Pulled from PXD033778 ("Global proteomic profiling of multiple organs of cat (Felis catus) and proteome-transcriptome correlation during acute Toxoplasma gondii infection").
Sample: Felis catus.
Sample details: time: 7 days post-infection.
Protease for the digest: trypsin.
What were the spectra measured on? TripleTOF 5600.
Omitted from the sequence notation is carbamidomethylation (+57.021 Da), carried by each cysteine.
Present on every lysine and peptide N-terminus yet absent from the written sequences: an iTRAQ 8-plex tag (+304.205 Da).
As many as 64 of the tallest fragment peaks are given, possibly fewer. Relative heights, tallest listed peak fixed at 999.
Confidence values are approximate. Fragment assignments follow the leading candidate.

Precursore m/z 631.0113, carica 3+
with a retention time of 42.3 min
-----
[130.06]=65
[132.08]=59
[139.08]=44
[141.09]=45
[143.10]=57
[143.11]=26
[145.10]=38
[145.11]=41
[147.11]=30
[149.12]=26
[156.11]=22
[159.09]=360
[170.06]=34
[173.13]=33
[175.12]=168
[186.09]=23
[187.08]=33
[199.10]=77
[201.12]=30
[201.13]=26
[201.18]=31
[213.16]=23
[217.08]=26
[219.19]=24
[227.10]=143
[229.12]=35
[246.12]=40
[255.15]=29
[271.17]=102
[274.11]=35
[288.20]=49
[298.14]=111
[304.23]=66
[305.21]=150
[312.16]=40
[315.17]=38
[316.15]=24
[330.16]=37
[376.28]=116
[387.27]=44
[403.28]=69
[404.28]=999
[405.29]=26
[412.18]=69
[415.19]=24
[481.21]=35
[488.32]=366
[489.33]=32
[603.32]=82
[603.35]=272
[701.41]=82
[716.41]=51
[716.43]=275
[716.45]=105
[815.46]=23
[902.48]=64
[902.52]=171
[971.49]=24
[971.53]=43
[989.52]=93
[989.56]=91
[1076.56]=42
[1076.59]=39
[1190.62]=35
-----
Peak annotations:
* 175.12 = y1 +R
* 288.20 = y2 +I
* 387.27 = y3 +V
* 488.32 = y4 +T
* 603.35 = y5 +D
* 716.43 = y6 +L
* 902.52 = y7 +W
* 989.56 = y8 +S
* 1076.59 = y9 +S
* 1190.62 = y10 +N
* 404.28 = b1 +V
* 701.41 = b4 +PEA
* 815.46 = b5 +N
* 902.48 = b6 +S
* 989.52 = b7 +S
* 271.17 = y2-NH3
* 971.53 = y8-H2O
* 971.49 = b7-H2O
* 376.28 = a1
* 186.09 = AN internal
* 217.08 = DT internal
* 227.10 = PE internal
* 229.12 = LD internal
* 298.14 = PEA internal
* 312.16 = LDT-H2O internal
* 316.15 = DTV internal
* 330.16 = LDT internal
* 412.18 = PEAN internal
* 159.09 = imm W
Leading candidate: VPEANSSWLDTVIR
Probability: 0.99
Lower-ranked matches: none
PTMs: only the fixed ones
Calculated mass: 1890.0154 Da
Precursor mass error: -1.7 ppm
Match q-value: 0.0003
Organism: Felis catus
Observed mass: 1890.012 Da
Order not shown by the fragments: P2-A4